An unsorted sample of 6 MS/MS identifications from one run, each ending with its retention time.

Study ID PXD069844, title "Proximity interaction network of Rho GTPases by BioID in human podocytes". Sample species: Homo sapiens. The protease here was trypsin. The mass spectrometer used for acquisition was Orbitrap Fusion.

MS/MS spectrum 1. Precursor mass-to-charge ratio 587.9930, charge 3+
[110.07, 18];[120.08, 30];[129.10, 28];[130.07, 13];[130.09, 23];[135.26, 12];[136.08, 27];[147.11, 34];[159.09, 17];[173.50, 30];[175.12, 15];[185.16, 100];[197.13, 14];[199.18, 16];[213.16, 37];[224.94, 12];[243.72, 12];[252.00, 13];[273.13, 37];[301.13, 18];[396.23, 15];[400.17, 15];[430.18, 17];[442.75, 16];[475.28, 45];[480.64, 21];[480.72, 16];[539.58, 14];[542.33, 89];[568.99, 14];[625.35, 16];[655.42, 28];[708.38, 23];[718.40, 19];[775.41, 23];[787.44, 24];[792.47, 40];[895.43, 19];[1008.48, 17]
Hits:
1) VINWENTLHIPAQVK | 0.99
Ions assigned: 147.11 [y1 +K]; 542.33 [y5]; 655.42 [y6 +I]; 792.47 [y7 +H]; 625.35 [y11^2]; 718.40 [y12^2 +W]; 775.41 [y13^2 +N]; 213.16 [b2 +VI]; 129.10 [y1-H2O]; 130.09 [y1-NH3]; 185.16 [a2]; 301.13 [int. NW]; 396.23 [int. PAQV]; 430.18 [int. NWE]; 110.07 [H immonium]; 159.09 [W immonium]
Elution time: 103.8 minutes

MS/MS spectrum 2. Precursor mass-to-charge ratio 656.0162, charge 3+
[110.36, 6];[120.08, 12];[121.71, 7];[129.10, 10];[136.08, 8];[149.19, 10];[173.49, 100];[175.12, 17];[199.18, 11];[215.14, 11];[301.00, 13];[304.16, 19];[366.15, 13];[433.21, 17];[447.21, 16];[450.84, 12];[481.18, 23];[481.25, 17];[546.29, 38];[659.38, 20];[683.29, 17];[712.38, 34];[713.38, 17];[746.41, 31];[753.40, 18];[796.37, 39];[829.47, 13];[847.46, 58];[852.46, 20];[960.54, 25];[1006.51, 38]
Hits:
1) IAAEHC[Carboxymethyl]IPLLTSLLEER | 0.99
Ions assigned: 175.12 [y1 +R]; 304.16 [y2 +E]; 433.21 [y3 +E]; 546.29 [y4 +L]; 659.38 [y5 +L]; 746.41 [y6 +S]; 847.46 [y7 +T]; 960.54 [y8 +L]; 683.29 [b6]; 796.37 [b7 +I]; 447.21 [b8^2 +P]; 1006.51 [b9 +L]
Elution time: 135.8 minutes

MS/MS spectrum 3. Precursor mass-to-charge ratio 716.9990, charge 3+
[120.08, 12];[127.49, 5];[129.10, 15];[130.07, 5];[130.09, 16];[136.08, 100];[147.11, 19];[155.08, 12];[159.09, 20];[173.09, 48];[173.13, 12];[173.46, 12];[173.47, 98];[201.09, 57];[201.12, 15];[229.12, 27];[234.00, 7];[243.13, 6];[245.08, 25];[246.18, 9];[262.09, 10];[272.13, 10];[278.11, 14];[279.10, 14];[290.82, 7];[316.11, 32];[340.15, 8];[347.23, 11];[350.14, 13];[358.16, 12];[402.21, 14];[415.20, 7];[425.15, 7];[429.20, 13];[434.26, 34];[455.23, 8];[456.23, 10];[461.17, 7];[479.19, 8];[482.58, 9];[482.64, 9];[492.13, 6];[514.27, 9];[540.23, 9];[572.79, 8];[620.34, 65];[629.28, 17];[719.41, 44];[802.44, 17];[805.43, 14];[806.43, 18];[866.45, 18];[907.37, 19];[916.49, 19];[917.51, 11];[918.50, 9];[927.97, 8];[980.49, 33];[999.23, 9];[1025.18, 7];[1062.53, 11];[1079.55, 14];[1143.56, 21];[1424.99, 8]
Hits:
1) AELDEAYDVYNM[Oxidation]VWSTVK | 0.99
Ions assigned: 147.11 [y1 +K]; 246.18 [y2 +V]; 347.23 [y3 +T]; 434.26 [y4 +S]; 620.34 [y5 +W]; 719.41 [y6 +V]; 866.45 [y7 +M[Oxidation]]; 980.49 [y8 +N]; 1143.56 [y9 +Y]; 201.09 [b2 +AE]; 429.20 [b4 +LD]; 629.28 [b6 +EA]; 907.37 [b8 +YD]; 129.10 [y1-H2O]; 130.09 [y1-NH3]; 802.44 [y7-CH4SO]; 916.49 [y8-CH4SO]; 1079.55 [y9-CH4SO]; 540.23 [b5-H2O]; 173.09 [a2]; 173.13 [int. TV-CO]; 201.12 [int. TV]; 229.12 [int. LD]; 243.13 [int. EL]; 245.08 [int. DE]; 262.09 [int. NM[Oxidation]]; 278.11 [int. YN]; 279.10 [int. YD]; 316.11 [int. DEA]; 358.16 [int. ELD]; 425.15 [int. YNM[Oxidation]]; 136.08 [Y immonium]; 159.09 [W immonium]
Elution time: 140.5 minutes

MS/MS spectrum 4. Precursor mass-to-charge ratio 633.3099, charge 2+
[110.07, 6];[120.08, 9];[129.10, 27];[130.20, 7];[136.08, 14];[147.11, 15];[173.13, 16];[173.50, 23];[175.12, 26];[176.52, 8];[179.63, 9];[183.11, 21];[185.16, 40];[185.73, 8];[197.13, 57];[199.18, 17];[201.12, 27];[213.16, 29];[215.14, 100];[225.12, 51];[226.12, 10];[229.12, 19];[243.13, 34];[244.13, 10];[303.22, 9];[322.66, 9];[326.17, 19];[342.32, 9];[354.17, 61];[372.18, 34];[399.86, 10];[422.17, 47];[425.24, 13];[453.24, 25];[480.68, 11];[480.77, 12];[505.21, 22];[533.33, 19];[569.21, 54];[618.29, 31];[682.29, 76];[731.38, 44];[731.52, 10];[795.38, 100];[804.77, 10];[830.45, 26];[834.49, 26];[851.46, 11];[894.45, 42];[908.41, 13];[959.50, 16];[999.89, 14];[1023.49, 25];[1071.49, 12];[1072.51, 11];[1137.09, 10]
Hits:
1) ELEVLLM[Oxidation]C[Carboxymethyl]NK | 0.99
Ions assigned: 147.11 [y1 +K]; 422.17 [y3 +C[Carboxymethyl]N]; 569.21 [y4 +M[Oxidation]]; 682.29 [y5 +L]; 795.38 [y6 +L]; 894.45 [y7 +V]; 1023.49 [y8 +E]; 243.13 [b2 +EL]; 372.18 [b3 +E]; 129.10 [y1-H2O]; 505.21 [y4-CH4SO]; 618.29 [y5-CH4SO]; 731.38 [y6-CH4SO]; 830.45 [y7-CH4SO]; 225.12 [b2-H2O]; 354.17 [b3-H2O]; 453.24 [b4-H2O]; 215.14 [a2]; 185.16 [int. VL-CO]; 201.12 [int. EV-CO]; 213.16 [int. VL]; 229.12 [int. EV]
Elution time: 95.4 minutes

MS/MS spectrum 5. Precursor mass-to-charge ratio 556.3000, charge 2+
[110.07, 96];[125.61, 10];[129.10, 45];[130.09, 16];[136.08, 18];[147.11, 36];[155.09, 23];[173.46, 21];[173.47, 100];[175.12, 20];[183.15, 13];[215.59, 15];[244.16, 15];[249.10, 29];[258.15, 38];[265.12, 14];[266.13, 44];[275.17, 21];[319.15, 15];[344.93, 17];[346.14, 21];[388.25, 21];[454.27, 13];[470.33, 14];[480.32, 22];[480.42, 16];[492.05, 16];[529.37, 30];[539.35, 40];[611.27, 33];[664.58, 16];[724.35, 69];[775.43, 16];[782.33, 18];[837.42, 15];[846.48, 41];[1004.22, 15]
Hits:
1) HQAC[Carboxymethyl]LLLQK | 0.99
Ions assigned: 147.11 [y1 +K]; 275.17 [y2 +Q]; 388.25 [y3 +L]; 775.43 [y6 +C[Carboxymethyl]LL]; 846.48 [y7 +A]; 266.13 [b2 +HQ]; 611.27 [b5 +AC[Carboxymethyl]L]; 724.35 [b6 +L]; 837.42 [b7 +L]; 129.10 [y1-H2O]; 130.09 [y1-NH3]; 258.15 [y2-NH3]; 249.10 [b2-NH3]; 319.15 [b3-H2O]; 346.14 [int. AC[Carboxymethyl]L]; 110.07 [H immonium]
Elution time: 58.6 minutes

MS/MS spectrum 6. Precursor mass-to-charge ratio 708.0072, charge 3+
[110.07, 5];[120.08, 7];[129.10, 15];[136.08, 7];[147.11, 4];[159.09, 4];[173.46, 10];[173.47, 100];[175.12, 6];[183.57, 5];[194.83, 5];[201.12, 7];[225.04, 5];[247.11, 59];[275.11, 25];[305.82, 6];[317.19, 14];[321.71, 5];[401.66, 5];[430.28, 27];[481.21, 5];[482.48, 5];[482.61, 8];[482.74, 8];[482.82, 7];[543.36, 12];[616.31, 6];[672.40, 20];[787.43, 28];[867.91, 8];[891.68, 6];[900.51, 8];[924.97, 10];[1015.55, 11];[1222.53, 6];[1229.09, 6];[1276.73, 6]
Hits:
1) C[Carboxymethyl]ILC[Carboxymethyl]SKDEVDLDELLAAR | 0.99
Ions assigned: 175.12 [y1 +R]; 317.19 [y3 +AA]; 430.28 [y4 +L]; 543.36 [y5 +L]; 672.40 [y6 +E]; 787.43 [y7 +D]; 900.51 [y8 +L]; 1015.55 [y9 +D]; 867.91 [y15^2]; 275.11 [b2 +C[Carboxymethyl]I]; 247.11 [a2]
Elution time: 137.0 minutes